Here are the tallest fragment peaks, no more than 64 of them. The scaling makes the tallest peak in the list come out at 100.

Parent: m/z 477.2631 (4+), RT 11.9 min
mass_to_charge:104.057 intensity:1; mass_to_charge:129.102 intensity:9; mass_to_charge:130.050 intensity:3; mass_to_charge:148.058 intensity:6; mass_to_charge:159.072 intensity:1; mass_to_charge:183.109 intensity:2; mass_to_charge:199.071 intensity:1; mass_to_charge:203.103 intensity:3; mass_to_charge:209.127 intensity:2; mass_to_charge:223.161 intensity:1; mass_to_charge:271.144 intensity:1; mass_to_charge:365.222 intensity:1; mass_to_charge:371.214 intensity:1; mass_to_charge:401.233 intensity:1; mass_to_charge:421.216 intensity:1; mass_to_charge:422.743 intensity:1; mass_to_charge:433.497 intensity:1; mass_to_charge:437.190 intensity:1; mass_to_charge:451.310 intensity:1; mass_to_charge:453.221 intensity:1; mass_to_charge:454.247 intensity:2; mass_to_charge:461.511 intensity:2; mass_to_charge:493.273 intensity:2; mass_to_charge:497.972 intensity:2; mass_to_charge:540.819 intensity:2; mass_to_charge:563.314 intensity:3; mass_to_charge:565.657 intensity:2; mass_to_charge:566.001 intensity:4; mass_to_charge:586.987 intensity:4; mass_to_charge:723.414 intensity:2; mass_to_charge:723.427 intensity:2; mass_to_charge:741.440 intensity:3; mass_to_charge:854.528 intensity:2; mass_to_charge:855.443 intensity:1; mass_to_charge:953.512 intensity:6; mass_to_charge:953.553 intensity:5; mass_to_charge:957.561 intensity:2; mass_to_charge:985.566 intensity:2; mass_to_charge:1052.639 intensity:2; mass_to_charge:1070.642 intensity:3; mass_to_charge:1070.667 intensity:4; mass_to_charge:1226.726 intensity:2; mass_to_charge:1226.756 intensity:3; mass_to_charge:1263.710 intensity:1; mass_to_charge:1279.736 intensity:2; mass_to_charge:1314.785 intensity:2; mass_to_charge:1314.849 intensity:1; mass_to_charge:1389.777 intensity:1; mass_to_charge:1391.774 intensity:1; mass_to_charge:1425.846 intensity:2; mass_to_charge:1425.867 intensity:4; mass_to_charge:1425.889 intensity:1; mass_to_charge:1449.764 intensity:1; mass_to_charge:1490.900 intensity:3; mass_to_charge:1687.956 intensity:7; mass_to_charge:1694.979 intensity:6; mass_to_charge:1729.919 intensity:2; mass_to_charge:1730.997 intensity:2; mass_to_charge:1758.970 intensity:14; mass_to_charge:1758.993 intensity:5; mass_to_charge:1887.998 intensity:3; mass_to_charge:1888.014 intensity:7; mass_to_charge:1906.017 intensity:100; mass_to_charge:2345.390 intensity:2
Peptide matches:
* EVSRLRMLLKAKM(+15.99)DAE (confidence 90%)
Precursor mass error: +3.0 ppm
Share of listed intensity explained: 64%
Bond coverage: 6 of 15
Protein: Nucleobindin-1 (NUCB1, Q02818)
Location: 107-122
Organism: Homo sapiens
Precursor neutral mass: 1905.023 Da
Identified fragments:
1906.02  precursor
1758.97  b15
1687.96  b14
953.51  precursor^2
1694.98  b15-64
148.06  y1
586.99  b15^3
1425.87  b12
741.44  b6
563.31  b14^3
130.05  y1-18
957.56  a8
1279.74  b11-18
723.43  b6-18
1226.73  b10
493.27  b8^2
985.57  b8
454.25  b4-18
540.82  b9-18^2
371.21  b6^2
401.23  internal LRM
855.44  b7-17

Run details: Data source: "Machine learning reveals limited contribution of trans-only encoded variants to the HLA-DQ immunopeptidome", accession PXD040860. The sample was taken from Homo sapiens. Experimental condition: run type: fraction series; strain: IHW09061; material: HLA-homozygous B lymphoblastoid cells; medium: RPMI with 15% fetal bovine serum and sodium pyruvate; extract: HLA-DQ-bound peptides (SPVL3 antibody affinity eluate); fraction: RP-HPLC fraction 22. The peptides were analyzed without enzymatic digestion. Spectrometer: TripleTOF 5600.